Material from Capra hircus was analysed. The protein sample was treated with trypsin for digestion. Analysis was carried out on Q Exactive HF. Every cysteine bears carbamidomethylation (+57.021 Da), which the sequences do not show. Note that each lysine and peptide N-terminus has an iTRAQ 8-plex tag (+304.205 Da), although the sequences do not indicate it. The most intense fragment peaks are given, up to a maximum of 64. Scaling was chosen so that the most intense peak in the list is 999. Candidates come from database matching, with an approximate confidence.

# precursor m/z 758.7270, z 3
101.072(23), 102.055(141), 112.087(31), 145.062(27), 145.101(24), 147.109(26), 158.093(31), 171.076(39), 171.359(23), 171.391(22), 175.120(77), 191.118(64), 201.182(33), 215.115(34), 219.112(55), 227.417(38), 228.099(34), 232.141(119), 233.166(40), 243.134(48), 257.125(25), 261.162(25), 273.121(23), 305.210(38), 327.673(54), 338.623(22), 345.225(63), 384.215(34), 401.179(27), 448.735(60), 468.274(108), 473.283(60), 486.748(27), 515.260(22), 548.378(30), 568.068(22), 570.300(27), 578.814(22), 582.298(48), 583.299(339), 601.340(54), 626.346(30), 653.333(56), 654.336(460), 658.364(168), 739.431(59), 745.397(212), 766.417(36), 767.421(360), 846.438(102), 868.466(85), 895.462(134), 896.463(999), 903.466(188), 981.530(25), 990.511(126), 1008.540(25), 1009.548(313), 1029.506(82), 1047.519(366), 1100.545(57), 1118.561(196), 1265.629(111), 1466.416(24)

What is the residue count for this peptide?
Residues: 19.

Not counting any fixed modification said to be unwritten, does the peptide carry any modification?
Nope.

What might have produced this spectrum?
YDALEIFAGSGTSGQQLGR
ID confidence: high, 99%

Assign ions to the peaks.
175.120: y1 +R
232.141: y2 +G
345.225: y3 +L
473.283: y4 +Q
601.340: y5 +Q
658.364: y6 +G
745.397: y7 +S
846.438: y8 +T
903.466: y9 +G
990.511: y10 +S
1047.519: y11 +G
1118.561: y12 +A
1265.629: y13 +F
468.274: b1 +Y
583.299: b2 +D
654.336: b3 +A
767.421: b4 +L
896.463: b5 +E
1009.548: b6 +I
158.093: y1-NH3
215.115: y2-NH3
486.748: y10-H2O^2
1029.506: y11-H2O
515.260: y11-H2O^2
1100.545: y12-H2O
626.346: a3
739.431: a4
145.062: int. GS
191.118: int. FA-CO
219.112: int. FA
233.166: int. IF-CO
243.134: int. LE
257.125: int. QQ
261.162: int. IF
273.121: int. SGQ
401.179: int. SGQQ
101.072: imm(Q)
102.055: imm(E)
112.087: imm(R-NH3)
305.210: cleaved tag

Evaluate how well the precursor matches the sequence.
Expected m/z 758.7271; deviation -0.1 ppm.